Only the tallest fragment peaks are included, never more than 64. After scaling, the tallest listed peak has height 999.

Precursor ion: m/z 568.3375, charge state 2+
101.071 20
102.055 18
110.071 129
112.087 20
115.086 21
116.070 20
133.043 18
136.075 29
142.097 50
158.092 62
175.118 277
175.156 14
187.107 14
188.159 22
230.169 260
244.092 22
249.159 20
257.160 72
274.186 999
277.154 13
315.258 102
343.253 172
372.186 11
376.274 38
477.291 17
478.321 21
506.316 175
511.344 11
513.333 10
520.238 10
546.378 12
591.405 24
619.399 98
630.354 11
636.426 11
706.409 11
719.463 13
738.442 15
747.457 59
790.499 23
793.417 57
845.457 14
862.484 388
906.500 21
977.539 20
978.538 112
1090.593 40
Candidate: [+229.1629]-IYIQDVR - 99%
Chemical formula: C49[13C]4H87N12[15N]O14 | Precursor error: +0.4 ppm | From protein: Uncharacterized protein (NEMVEDRAFT_v1g241557, A7RYG4) | Protein's organism: Nematostella vectensis | Order not fixed by the main ion series: none
Peak identities:
101.071  immonium Q
112.087  immonium R-NH3
136.075  immonium Y
158.092  y(1)-NH3+
175.118  y(1)+
230.169  cleaved tag
244.092  int QD
249.159  int YI-CO
257.160  y(2)-NH3+
274.186  y(2)+
277.154  int YI
315.258  a(1)+
343.253  b(1)+
372.186  y(3)-NH3+
478.321  a(2)+
506.316  b(2)+
520.238  int YIQD
591.405  a(3)+
619.399  b(3)+
630.354  y(5)+
719.463  a(4)+
747.457  b(4)+
793.417  y(6)+
845.457  b(5)-NH3+
862.484  b(5)+

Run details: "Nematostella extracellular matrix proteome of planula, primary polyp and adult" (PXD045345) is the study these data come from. The biological material was derived from Nematostella vectensis. Conditions of this sample: material: decellularized mesoglea (extracellular matrix). The proteins underwent trypsin digestion. The experiment used Q Exactive as its mass spectrometer.